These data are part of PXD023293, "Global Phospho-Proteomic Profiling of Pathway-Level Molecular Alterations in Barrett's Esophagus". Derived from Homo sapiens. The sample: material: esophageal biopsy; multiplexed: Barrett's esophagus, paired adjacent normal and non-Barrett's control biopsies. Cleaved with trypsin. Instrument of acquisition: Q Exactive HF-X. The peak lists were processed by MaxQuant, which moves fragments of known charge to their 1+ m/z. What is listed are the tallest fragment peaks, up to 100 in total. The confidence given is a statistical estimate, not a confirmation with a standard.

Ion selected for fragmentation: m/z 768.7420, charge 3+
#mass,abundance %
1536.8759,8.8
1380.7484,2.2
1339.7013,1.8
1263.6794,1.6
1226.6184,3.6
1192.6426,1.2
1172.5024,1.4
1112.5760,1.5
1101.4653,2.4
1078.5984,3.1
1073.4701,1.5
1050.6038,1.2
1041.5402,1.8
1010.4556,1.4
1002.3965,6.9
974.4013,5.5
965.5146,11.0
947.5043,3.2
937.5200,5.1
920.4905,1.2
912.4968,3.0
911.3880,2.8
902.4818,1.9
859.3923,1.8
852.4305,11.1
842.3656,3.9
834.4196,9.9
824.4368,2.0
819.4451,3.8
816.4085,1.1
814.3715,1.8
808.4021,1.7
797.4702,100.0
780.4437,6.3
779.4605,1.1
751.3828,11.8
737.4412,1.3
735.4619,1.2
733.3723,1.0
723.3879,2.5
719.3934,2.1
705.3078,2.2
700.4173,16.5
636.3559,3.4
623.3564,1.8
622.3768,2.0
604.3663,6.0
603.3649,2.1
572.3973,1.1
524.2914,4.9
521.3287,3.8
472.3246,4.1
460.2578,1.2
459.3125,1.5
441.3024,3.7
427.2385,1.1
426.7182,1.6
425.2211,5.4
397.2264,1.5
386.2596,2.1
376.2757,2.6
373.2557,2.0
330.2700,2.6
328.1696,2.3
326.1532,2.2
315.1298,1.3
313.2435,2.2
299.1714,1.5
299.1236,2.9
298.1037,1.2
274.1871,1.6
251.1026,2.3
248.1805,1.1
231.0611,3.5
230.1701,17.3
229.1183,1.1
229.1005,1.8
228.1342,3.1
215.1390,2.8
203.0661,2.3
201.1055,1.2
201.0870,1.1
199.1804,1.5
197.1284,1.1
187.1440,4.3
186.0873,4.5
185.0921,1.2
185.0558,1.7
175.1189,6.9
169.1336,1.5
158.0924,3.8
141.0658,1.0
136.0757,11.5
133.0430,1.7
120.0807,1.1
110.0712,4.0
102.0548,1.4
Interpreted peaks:
m/z 175.1189: y1
m/z 274.1871: y2
m/z 373.2557: y3
m/z 472.3246: y4
m/z 603.3649: y5
m/z 700.4173: y6
m/z 797.4702: y7
m/z 912.4968: y8
m/z 1041.5402: y9
m/z 1112.5760: y10
m/z 1226.6184: y11
m/z 1339.7013: y12
m/z 231.0611: b2
m/z 751.3828: b4
m/z 852.4305: b5
m/z 426.7182: b5++
m/z 965.5146: b6
m/z 1078.5984: b7
m/z 1192.6426: b8
m/z 1263.6794: b9
m/z 158.0924: y1-NH3
m/z 780.4437: y7-NH3
m/z 733.3723: b4-H2O
m/z 834.4196: b5-H2O
m/z 947.5043: b6-H2O
m/z 203.0661: a2
m/z 723.3879: a4
m/z 824.4368: a5
m/z 937.5200: a6
m/z 1050.6038: a7
m/z 186.0873: int NA
m/z 187.1440: int TL-CO
m/z 197.1284: int TL-H2O
m/z 201.0870: int AE
m/z 201.1055: int PM-CO
m/z 215.1390: int TL
m/z 228.1342: int IN
m/z 229.1005: int PM
m/z 299.1714: int INA
m/z 315.1298: int NAE
m/z 326.1532: int PPM
m/z 328.1696: int PMV
m/z 425.2211: int PPMV
m/z 427.2385: int PMVV
m/z 441.3024: int K[TMT6plex]T-H2O
m/z 459.3125: int K[TMT6plex]T
m/z 521.3287: int YK[TMT6plex]
m/z 524.2914: int PPMVV
m/z 572.3973: int K[TMT6plex]TL
m/z 604.3663: int YK[TMT6plex]T-H2O
m/z 622.3768: int YK[TMT6plex]T
m/z 623.3564: int PPMVVV
m/z 636.3559: int DYK[TMT6plex]
m/z 735.4619: int YK[TMT6plex]TL
m/z 102.0548: imm(E)
m/z 136.0757: imm(Y)
m/z 230.1701: tag ion
First choice: DDYK[TMT6plex]TLINAEDPPMVVVR [confident]
Modified residues: a TMT 6/10/11-plex tag on K4
Formula: C99[13C]4H167N24[15N]O32S
Theoretical neutral mass: 2303.2034 Da
Precursor error: +0.3 ppm
Intensity explained: 78%
From protein: Ras GTPase-activating-like protein IQGAP1 (IQGAP1, P46940)
Residues: 853-870
Taxon: Homo sapiens